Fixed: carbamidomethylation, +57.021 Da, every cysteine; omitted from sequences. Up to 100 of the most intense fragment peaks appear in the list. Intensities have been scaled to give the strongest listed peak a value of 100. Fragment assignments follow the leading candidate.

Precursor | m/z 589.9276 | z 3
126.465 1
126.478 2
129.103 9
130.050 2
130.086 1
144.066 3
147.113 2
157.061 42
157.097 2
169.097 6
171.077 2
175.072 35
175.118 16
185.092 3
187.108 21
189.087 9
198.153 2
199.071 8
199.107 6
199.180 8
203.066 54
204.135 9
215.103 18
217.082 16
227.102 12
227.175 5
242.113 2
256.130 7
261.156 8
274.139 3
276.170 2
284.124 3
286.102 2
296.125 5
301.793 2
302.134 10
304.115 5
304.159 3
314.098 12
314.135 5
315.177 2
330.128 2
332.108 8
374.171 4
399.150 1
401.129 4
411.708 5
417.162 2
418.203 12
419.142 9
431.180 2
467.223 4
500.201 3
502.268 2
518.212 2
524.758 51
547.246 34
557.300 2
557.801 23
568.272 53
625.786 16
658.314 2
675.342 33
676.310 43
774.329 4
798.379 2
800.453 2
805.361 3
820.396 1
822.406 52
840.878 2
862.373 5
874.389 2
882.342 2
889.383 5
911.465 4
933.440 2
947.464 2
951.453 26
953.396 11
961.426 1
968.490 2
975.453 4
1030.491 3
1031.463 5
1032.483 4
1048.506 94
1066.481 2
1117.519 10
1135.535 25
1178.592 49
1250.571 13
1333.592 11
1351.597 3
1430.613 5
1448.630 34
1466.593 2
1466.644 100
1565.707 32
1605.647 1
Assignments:
ion	m/z
int. SP-CO	157.097
a2+	175.072
y1+	175.118
int. SP	185.092
int. DV-CO	187.108
int. DT-CO	189.087
int. DT-H2O	199.071
int. PE-CO	199.107
b2+	203.066
int. DV	215.103
int. DT	217.082
int. PE	227.102
a3+	274.139
int. FK	276.170
b3-H2O+	284.124
int. TDS-H2O	286.102
int. SPE-H2O	296.125
b3+	302.134
int. TDS	304.115
y2+	304.159
int. DTD-H2O	314.098
int. SPE	314.135
int. DVD	330.128
int. DTD	332.108
int. PEF	374.171
b4-H2O+	399.150
y6++	411.708
b4+	417.162
y3+	418.203
int. DTDS	419.142
int. DVDT	431.180
y7-H2O++	467.223
b5-H2O+	500.201
int. PEFK	502.268
b5+	518.212
y8++	524.758
y4+	547.246
y9++	568.272
y10++	625.786
y5-NH3+	658.314
y5+	675.342
y11++	676.310
y6+	822.406
y14++	840.878
y7-H2O+	933.440
y7+	951.453
y8-H2O+	1030.491
y8+	1048.506
y9-H2O+	1117.519
y9+	1135.535
y10+	1250.571
y11-H2O+	1333.592
y11+	1351.597
y12-H2O+	1448.630
y12+	1466.644
y13+	1565.707
ID: SDVDTDSPEFKENER, probability 0.99
Formula: C72H110N20O32
Precursor mass error: +0.8 ppm
Share of listed intensity explained: 78%
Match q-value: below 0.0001
Taxon: Sordaria macrospora

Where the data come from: The sample comes from Sordaria macrospora. Sample details: strain: R19027 (wild type); genotype: wild type; genome: PRJNA391581; material: mycelium; time: 7 days; medium: BMM liquid medium; method: trypsin digestion, pH 8. Proteins were subjected to digestion with trypsin.